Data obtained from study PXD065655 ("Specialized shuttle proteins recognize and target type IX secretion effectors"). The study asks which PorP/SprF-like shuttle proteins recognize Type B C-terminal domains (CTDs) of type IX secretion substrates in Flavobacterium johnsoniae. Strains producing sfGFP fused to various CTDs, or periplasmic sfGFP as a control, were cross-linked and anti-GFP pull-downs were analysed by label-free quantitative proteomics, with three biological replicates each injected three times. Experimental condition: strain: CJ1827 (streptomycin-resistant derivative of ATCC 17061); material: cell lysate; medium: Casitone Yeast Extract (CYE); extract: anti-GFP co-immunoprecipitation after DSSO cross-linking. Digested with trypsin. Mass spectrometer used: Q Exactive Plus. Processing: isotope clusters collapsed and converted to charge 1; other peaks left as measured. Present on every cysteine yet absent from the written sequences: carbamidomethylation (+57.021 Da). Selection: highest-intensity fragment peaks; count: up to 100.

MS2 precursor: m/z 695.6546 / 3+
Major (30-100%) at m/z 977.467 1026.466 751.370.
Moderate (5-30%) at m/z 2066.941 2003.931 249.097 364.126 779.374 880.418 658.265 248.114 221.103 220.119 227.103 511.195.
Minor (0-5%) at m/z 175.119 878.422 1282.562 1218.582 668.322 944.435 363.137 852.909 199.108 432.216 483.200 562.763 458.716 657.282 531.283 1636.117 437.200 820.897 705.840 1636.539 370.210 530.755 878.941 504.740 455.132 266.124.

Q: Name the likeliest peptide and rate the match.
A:
* QHDFFKSAM[Oxidation]PEGYVQER, probability 0.99

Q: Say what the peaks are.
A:
mz,ion
175.12,y1
199.11,int. PE-CO
227.10,int. PE
248.11,b2-H2O
249.10,b2-NH3
266.12,b2
363.14,b3-H2O
364.13,b3-NH3
432.22,y3
437.20,b7-NH3 2+
511.20,b4-NH3
530.76,y9-CH4SO 2+
531.28,y4
562.76,y9 2+
657.28,b5-H2O
658.27,b5-NH3
705.84,y12 2+
751.37,y6
779.37,y13 2+
852.91,y14 2+
880.42,y7
944.44,b8-NH3
977.47,y8
1282.56,y11

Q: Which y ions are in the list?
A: y1, y3, y4, y6, y7, y8, y9, y11, y12, y13 and y14.